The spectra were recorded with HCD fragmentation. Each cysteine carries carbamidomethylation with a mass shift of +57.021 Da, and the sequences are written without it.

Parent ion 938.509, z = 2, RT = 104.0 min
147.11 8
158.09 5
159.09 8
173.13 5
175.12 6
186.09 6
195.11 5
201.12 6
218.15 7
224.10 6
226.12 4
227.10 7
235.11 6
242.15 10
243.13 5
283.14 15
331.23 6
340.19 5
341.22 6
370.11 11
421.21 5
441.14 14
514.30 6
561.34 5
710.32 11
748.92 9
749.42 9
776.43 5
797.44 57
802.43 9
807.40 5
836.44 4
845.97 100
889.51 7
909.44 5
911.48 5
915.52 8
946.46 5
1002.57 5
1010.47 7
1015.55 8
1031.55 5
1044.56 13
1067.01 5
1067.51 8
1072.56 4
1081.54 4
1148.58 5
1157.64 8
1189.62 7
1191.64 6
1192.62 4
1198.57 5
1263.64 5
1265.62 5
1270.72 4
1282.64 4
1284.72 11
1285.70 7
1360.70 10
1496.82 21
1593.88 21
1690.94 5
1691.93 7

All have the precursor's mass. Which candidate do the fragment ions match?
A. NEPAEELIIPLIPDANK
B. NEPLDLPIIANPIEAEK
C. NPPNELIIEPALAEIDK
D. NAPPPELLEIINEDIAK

D (NAPPPELLEIINEDIAK). The matched b and y ions number 1 for A, 1 for B, 1 for C and 16 for D.

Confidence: 0.99
Matched peaks: 147.11 [y_1], 218.15 [y_2], 331.23 [y_3], 802.43 [y_7], 915.52 [y_8], 1044.56 [y_9], 1157.64 [y_10], 1270.72 [y_11], 1496.82 [y_13], 748.92 [y_13^2+], 1593.88 [y_14], 797.44 [y_14^2+], 1690.94 [y_15], 845.97 [y_15^2+], 186.09 [b_2], 283.14 [b_3], 201.12 [y_2-NH3], 158.09 [a_2], 195.11 [int PP], 227.10 [int PE], 243.13 [int EL], 340.19 [int PEL], 341.22 [int IIN], 421.21 [int PPPE], 749.42 [y_13^2+ iso1], 1691.93 [y_15 iso1]